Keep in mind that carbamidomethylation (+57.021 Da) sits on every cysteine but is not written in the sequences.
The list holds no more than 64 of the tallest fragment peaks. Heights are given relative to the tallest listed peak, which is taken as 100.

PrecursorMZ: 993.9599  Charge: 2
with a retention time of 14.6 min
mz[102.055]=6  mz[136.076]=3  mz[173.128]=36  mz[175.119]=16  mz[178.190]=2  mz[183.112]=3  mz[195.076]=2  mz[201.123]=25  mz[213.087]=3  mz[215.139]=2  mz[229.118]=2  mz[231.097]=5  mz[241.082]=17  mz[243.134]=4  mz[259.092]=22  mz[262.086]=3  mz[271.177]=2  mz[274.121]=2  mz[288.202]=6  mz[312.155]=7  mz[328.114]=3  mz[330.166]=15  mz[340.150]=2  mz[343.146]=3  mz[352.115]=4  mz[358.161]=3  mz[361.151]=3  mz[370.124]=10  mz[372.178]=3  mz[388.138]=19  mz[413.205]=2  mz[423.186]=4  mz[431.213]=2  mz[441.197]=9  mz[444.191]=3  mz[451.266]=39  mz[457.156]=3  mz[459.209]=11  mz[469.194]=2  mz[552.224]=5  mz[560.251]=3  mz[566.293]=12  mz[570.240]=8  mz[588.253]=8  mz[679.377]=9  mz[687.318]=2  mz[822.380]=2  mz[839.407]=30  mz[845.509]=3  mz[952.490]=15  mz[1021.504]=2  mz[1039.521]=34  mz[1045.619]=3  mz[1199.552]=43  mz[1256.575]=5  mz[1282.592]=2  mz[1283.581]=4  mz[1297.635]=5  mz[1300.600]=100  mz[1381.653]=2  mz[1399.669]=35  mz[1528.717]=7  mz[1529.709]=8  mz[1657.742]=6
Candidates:
1. SLEEEVTCSICLDYLR, 0.99
Modified residues: only the fixed ones
Monoisotopic mass: 1985.9074 Da
Explained intensity: 93%
Bonds covered: 14 of 15
Annotated peaks:
175.119	y1
288.202	y2
451.266	y3
566.293	y4
679.377	y5
839.407	y6
952.490	y7
1039.521	y8
1199.552	y9
1300.600	y10
1399.669	y11
1528.717	y12
1657.742	y13
201.123	b2
330.166	b3
459.209	b4
588.253	b5
687.318	b6
271.177	y2-NH3
822.380	y6-NH3
1021.504	y8-H2O
1282.592	y10-H2O
1283.581	y10-NH3
1381.653	y11-H2O
183.112	b2-H2O
312.155	b3-H2O
441.197	b4-H2O
570.240	b5-H2O
173.128	a2
431.213	a4
560.251	a5
215.139	int LE-CO
229.118	int EV
231.097	int EE-CO
241.082	int EE-H2O
243.134	int LE
259.092	int EE
262.086	int TC
274.121	int IC
340.150	int EEV-H2O
343.146	int VTC-H2O
358.161	int EEV
361.151	int VTC
370.124	int EEE-H2O
372.178	int LEE
388.138	int EEE
102.055	imm. E
136.076	imm. Y
1529.709	y12 isotope

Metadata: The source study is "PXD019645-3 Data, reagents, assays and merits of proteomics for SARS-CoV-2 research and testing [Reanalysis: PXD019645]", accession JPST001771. Proteolytic enzyme: trypsin. Instrument for these spectra: Orbitrap Fusion Lumos.